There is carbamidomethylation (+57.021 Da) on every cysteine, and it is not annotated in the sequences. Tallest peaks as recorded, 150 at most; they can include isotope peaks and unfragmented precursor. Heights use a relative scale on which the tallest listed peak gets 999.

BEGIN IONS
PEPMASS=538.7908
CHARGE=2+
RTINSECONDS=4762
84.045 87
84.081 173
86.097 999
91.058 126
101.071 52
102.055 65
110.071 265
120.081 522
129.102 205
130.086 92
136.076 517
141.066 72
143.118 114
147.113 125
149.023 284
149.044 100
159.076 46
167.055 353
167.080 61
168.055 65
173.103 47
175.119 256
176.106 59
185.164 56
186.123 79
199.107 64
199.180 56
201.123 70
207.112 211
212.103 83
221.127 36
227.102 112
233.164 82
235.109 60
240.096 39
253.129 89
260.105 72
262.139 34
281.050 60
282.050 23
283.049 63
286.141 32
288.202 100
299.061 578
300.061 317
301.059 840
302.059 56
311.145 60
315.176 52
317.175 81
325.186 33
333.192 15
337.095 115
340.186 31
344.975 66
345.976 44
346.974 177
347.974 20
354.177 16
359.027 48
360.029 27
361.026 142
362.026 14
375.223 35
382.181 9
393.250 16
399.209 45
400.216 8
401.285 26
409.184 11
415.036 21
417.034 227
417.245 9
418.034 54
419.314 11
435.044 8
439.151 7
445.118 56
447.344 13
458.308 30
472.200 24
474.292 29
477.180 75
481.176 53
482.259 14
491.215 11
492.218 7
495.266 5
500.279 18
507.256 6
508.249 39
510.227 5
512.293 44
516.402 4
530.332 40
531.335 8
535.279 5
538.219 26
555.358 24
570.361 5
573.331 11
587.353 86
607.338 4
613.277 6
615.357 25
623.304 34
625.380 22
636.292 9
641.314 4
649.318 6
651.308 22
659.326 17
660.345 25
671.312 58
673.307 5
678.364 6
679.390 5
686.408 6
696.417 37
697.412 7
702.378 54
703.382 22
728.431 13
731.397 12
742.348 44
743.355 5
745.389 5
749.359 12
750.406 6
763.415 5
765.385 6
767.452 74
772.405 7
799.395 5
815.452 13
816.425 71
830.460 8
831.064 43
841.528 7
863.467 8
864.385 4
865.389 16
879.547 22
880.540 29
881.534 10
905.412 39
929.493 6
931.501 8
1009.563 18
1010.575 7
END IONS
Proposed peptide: FINEDGILR - secure
PTMs: none
Monoisotopic mass: 1075.5662 Da
Backbone bonds with an ion: 8 of 8
Source protein: Ig-like domain-containing protein (A0A3Q0KD67)
Organism: Schistosoma mansoni
Order taken from the database: none
Peak identities: imm L/I 86.097, imm F 120.081, y1 175.119, y2 288.202, imm E-18 84.045, a2 233.164, y7 816.425, imm E 102.055, y6 702.378, int(DGI) 286.141, y4 458.308, y3 401.285, int(INED) 472.200, y6 isotope 703.382, y5 573.331, y8 929.493, y7-17 799.395

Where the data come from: The material is from Schistosoma mansoni. Sample details: material: male posterior third (back end); time: adult, 45 days after mouse infection; sex: male. Enzyme: trypsin.